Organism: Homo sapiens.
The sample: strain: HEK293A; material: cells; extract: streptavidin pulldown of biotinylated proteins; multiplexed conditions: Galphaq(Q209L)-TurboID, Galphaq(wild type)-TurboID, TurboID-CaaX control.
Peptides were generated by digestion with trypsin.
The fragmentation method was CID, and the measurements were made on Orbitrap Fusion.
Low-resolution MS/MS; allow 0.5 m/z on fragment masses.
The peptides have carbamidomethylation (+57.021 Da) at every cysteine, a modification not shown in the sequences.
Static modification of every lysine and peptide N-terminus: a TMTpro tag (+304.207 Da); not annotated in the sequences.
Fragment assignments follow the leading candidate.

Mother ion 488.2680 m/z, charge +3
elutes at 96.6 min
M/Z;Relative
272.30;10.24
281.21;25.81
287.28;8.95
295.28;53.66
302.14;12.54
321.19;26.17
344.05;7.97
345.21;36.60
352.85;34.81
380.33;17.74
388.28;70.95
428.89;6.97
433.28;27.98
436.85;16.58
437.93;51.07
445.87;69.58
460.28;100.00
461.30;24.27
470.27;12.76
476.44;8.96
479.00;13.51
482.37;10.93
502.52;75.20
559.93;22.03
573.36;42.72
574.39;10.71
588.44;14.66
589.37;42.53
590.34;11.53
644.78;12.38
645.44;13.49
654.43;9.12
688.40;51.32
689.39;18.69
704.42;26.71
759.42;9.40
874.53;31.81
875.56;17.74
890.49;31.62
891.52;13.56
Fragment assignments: y5++ = 287.28, y3 = 345.21, y7++ = 380.33, b5++ = 388.28, y8-H2O++ = 428.89, b1 = 433.28, b6-H2O++ = 436.85, y8++ = 437.93, b6++ = 445.87, y4 = 460.28, y4 isotope = 461.30, p-H2O+++ = 482.37, b7++ = 502.52, b8++ = 559.93, y5 = 573.36, y5 isotope = 574.39, b9++ = 588.44, b3 = 589.37, b3 isotope = 590.34, b10++ = 644.78, y6 = 688.40, y6 isotope = 689.39, b4 = 704.42, y7 = 759.42, y8 = 874.53, y8 isotope = 875.56, b6 = 890.49, b6 isotope = 891.52
Peptide call: QGVDADIN[Deamidated]GLR
Estimated confidence: very high
Other contenders: n/a
Mods: deamidation on N8 | Elemental formula: C55[13C]7H104N16[15N]2O22 | Mass error: +5.0 ppm | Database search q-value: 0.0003 | Source protein: Keratin, type I cytoskeletal 9 (KRT9, P35527) | Location: 251-261 | Protein's organism: Homo sapiens | Observed mass: 1461.782 Da